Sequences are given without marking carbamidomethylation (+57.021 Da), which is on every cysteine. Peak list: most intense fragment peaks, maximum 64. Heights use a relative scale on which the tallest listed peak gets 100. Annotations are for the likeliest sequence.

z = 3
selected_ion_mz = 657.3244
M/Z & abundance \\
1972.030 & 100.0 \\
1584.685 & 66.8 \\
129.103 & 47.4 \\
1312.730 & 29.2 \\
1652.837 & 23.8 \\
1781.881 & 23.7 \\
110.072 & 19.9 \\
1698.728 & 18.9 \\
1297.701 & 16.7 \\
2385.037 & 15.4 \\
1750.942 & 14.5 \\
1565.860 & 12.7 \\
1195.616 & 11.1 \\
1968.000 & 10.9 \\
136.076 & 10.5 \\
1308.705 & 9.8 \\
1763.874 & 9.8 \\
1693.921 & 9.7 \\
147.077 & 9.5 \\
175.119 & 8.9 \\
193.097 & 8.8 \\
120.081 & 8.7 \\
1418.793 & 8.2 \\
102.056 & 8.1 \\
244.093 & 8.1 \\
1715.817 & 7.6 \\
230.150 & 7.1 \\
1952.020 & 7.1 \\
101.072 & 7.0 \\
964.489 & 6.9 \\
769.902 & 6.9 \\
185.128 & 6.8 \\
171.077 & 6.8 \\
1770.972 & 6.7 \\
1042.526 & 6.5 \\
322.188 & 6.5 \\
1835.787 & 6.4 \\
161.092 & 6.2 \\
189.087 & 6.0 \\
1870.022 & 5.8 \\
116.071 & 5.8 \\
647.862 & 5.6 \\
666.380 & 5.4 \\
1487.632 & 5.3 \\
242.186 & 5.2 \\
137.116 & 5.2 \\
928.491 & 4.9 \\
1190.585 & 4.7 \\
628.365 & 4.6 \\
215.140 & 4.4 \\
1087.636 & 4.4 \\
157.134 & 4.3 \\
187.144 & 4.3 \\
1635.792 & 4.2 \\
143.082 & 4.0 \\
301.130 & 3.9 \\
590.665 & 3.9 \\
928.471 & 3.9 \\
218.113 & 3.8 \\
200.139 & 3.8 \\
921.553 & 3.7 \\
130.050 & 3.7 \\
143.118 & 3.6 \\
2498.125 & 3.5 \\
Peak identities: 102.06 immonium E, 161.09 a2, 171.08 b2-H2O, 185.13 y1, 189.09 b2, 666.38 y5, 769.90 y13 2+, 1195.62 y10, 1308.71 y11, 1652.84 y14, 1763.87 y15-H2O, 1781.88 y15
Peptide candidates: {"STENETLSLAEESDLR[Label:13C(6)15N(4)]R[Label:13C(6)15N(4)]": 0.85}
PTMs: a heavy SILAC label on R16 and a heavy SILAC label on R17
Error: +0.5 ppm
Share of listed intensity explained: 17%
Cleavages seen: 7 of 16

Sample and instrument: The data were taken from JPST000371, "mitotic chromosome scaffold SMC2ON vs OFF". The sample derives from Gallus gallus. Mitotic chromosome scaffolds isolated from SILAC-labelled cells with SMC2 on or off, mixed, digested and analysed by LC-MS/MS with HCD on an LTQ Orbitrap Velos. Recorded for this sample: material: mitotic chromosome scaffold; silac mix: SMC2 on versus SMC2 off. The digesting enzyme was trypsin. The spectra were recorded on LTQ Orbitrap Velos.